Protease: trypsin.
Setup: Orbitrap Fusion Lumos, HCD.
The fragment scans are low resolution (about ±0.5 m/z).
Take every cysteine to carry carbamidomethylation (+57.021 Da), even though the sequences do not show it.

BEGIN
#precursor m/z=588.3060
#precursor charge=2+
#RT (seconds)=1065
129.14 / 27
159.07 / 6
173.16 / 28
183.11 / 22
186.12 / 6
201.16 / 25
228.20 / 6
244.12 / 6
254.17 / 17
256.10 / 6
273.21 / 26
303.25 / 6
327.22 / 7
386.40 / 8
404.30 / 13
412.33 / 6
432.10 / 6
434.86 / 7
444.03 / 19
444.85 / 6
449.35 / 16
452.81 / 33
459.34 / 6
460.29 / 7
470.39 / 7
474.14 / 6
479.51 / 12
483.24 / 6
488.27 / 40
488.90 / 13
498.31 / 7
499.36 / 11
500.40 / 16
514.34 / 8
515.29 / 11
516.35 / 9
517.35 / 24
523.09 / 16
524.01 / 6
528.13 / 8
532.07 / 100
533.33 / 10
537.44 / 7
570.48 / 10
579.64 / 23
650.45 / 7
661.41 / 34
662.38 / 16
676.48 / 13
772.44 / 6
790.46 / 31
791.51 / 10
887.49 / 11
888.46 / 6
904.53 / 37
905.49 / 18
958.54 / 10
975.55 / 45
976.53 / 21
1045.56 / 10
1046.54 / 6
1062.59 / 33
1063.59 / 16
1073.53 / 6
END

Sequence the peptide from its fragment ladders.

Precursor neutral mass is 1174.597 Da (m/z 588.3060, charge state 2+).

Series: y; read from: C-terminus; start: water plus a proton (19.018):
y2 303.25: +284.23 = possibly F + H, or H + M(+15.99), or K/Q + R
y3 404.30: +101.05 = T
y5 661.41: +257.11 = possibly A + W, or C(+57.02) + P, or E + K/Q, or R + T
y6 790.46: +129.05 = E
y7 904.53: +114.07 = N
y8 975.55: +71.02 = A
y9 1062.59: +87.04 = S
Remaining mass between the last y ion and MH+: 113.01 = L/I

Reading from the N-terminal end, the b series starts at a proton (1.007):
b2 201.16: +200.15 = possibly A + E, or L/I + S, or T + V
b? 515.29: +314.13 = possibly K/Q + W

That gives LSANE(257.11 Da)T(284.23 Da); these steps do not settle the rest. L stands for leucine or isoleucine, which have the same mass.

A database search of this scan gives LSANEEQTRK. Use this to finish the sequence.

EQ accounts for the 257.11 gap (calc. 257.101).
RK accounts for the 284.23 gap (calc. 284.196).
Total: 1174.594 Da calculated, 1174.597 Da from the precursor.

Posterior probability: 99%
Labelled peaks:
129.14: y1-H2O
173.16: a2
183.11: b2-H2O
201.16: b2
244.12: a3
254.17: b3-H2O
303.25: y2
386.40: b4 or y3-H2O
404.30: y3
452.81: y7++
488.27: y8++
498.31: b5-NH3
514.34: y4-H2O
515.29: b5
532.07: y9++
579.64: p-H2O++
661.41: y5
662.38: y5 isotope
790.46: y6
791.51: y6 isotope
887.49: y7-NH3
888.46: y7-NH3 isotope
904.53: y7
905.49: y7 isotope
958.54: y8-NH3
975.55: y8
976.53: y8 isotope
1045.56: y9-NH3
1046.54: y9-NH3 isotope
1062.59: y9
1063.59: y9 isotope